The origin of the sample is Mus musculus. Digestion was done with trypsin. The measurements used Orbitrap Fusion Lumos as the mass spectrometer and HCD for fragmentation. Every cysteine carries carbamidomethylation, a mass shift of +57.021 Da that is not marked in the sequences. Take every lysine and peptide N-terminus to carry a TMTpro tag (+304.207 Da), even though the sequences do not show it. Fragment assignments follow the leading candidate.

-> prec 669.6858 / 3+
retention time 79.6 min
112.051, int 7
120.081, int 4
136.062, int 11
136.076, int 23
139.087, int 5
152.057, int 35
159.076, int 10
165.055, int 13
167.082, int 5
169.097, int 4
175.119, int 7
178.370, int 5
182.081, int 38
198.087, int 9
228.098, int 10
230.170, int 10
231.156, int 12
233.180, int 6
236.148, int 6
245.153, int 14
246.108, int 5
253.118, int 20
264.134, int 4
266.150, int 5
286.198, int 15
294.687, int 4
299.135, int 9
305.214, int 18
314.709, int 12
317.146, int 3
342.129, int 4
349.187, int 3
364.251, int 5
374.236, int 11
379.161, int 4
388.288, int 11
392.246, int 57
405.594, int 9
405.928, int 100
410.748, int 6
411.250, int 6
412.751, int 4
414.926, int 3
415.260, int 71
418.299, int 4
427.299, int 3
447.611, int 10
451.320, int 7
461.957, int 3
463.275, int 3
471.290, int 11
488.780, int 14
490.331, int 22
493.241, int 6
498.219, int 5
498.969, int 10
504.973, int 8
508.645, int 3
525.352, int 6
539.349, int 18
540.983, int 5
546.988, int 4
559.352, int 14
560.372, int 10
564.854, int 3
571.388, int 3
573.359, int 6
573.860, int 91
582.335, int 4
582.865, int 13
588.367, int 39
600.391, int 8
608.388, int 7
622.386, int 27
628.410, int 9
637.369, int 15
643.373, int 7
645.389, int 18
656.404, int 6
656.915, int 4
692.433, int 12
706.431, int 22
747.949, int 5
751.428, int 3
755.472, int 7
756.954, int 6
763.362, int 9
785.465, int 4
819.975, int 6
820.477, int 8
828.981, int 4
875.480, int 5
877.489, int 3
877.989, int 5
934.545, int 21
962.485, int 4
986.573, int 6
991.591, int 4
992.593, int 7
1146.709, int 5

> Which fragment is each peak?
136.076  imm. Y
182.081  y1
228.098  internal-TGS-H2O
246.108  internal-TGS
253.118  y2
266.150  internal-PPA
305.214  intact tag
317.146  internal-ATGS
364.251  a1
379.161  y4-H2O
392.246  b1
471.290  b2-H2O
498.219  y5
539.349  b5++
560.372  a3
573.860  b6-H3PO4++
588.367  b3
622.386  b7-H3PO4++
645.389  b4
706.431  b9-H3PO4++
756.954  b10-H3PO4++
763.362  y8
785.465  b11-H3PO4++
828.981  b12-H3PO4++
1146.709  b6-H3PO4

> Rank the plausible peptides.
1. SPVGKS[+79.9663]PPATGSAY (prob. 99%)

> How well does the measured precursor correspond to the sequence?
Theoretical m/z 669.6863; mass error -0.8 ppm.

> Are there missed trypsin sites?
Uncut after K5; total 1.

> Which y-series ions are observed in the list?
y1, y2, y5 and y8.